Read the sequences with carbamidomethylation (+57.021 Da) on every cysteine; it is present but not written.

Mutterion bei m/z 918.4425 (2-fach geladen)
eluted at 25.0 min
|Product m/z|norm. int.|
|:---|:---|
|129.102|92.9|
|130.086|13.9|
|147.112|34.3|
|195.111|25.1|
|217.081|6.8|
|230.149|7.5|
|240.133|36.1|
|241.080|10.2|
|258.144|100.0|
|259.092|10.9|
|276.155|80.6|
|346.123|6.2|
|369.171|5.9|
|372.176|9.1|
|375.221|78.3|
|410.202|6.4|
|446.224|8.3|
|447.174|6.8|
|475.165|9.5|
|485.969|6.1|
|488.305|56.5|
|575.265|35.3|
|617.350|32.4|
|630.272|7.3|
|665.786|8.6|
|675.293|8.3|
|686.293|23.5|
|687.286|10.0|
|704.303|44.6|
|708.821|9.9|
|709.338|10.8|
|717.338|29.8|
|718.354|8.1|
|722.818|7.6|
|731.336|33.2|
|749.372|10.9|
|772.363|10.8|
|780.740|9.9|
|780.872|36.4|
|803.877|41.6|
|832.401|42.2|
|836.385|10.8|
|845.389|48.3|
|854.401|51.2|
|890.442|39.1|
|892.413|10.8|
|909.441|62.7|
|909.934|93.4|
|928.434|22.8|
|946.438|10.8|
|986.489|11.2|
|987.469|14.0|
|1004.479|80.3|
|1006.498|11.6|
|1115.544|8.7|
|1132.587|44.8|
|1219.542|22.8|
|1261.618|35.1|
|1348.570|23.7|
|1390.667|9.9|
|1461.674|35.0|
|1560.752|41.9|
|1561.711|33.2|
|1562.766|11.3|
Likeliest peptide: KTSEEEKNGSEELVEK 99%
PTMs: none
Formula: C75H126N20O33
Calculated monoisotopic mass: 1834.8796 Da
Error: -5.0 ppm
Bond coverage: 12 of 15
Protein match: Integrin-linked kinase-associated serine/threonine phosphatase 2C (ILKAP, Q9H0C8)
Taxon: Homo sapiens
Precursor neutral mass: 1834.870 Da
Residues the ladder does not order: S3-E4, G9-E11
Interpreted peaks:
- 147.112: y1+
- 276.155: y2+
- 375.221: y3+
- 488.305: y4+
- 617.350: y5+
- 890.442: y8+
- 1004.479: y9+
- 1132.587: y10+
- 1261.618: y11+
- 1390.667: y12+
- 803.877: y14++
- 854.401: y15++
- 230.149: b2+
- 446.224: b4+
- 575.265: b5+
- 704.303: b6+
- 832.401: b7+
- 946.438: b8+
- 1219.542: b11+
- 1348.570: b12+
- 1461.674: b13+
- 731.336: b13++
- 1560.752: b14+
- 780.872: b14++
- 845.389: b15++
- 129.102: y1-H2O+
- 130.086: y1-NH3+
- 258.144: y2-H2O+
- 986.489: y9-H2O+
- 987.469: y9-NH3+
- 1115.544: y10-NH3+
- 686.293: b6-H2O+
- 687.286: b6-NH3+
- 928.434: b8-H2O+
- 665.786: b12-H2O++
- 722.818: b13-NH3++
- 772.363: b14-NH3++
- 836.385: b15-H2O++
- 909.441: parent-H2O++
- 909.934: parent-NH3++
- 217.081: internal-SE
- 241.080: internal-EE-H2O
- 259.092: internal-EE
- 346.123: internal-SEE
- 372.176: internal-EEL
- 447.174: internal-TSEE
- 475.165: internal-SEEE

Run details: Origin (species): Homo sapiens. Proteins were subjected to digestion with trypsin. The fragments were produced by HCD.